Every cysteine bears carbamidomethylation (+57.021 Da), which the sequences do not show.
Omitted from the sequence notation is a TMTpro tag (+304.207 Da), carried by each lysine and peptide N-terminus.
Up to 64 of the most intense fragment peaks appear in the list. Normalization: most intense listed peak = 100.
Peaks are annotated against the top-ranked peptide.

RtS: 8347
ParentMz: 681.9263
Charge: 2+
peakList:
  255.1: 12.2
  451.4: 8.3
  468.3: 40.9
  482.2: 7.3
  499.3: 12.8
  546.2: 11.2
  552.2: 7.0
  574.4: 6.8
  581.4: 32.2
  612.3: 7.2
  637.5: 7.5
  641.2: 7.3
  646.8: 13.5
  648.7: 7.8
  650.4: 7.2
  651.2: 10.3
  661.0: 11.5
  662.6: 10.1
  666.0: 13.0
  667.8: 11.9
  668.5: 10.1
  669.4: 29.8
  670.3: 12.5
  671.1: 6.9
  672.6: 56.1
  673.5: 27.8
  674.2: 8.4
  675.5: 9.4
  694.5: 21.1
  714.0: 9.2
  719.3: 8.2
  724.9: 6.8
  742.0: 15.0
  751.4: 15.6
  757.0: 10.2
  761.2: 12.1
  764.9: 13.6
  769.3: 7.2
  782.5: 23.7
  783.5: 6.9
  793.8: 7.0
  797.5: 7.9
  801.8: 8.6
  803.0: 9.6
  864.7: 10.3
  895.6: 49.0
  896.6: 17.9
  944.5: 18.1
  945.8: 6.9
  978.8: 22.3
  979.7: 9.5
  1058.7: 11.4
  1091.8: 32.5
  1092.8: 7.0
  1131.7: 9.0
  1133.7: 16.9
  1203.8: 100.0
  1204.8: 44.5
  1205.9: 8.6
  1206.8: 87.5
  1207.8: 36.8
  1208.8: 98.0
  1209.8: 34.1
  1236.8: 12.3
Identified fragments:
  468.3 b1
  482.2 y4-NH3
  499.3 y4
  581.4 b2
  612.3 y5
  669.4 y6
  670.3 y6 M+1
  672.6 precursor-H2O^2+
  694.5 b3
  751.4 b4
  782.5 y7
  783.5 y7 M+1
  864.7 b5
  895.6 y8
  896.6 y8 M+1
  1091.8 b7
  1092.8 b7 M+1
Best hit: YLLGLNLPR
Posterior probability: 0.99
Alternative assignments: none
Modified residues: only the fixed ones
Elemental formula: C58[13C]7H108N14[15N]2O15
Calculated monoisotopic mass: 1361.8356 Da
Protein's organism: Homo sapiens
Precursor neutral mass: 1361.838 Da

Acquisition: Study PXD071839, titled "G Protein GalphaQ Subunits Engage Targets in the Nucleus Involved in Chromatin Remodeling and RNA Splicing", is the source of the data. Source organism: Homo sapiens. Recorded for this sample: strain: HEK293A; material: cells; extract: streptavidin pulldown of biotinylated proteins; multiplexed conditions: Galphaq(Q209L)-TurboID, Galphaq(wild type)-TurboID, TurboID-CaaX control. The proteins had been digested by trypsin. Instrument used: Orbitrap Fusion. Fragmentation used: CID. Fragments were measured at unit resolution, so match them within 0.5 m/z.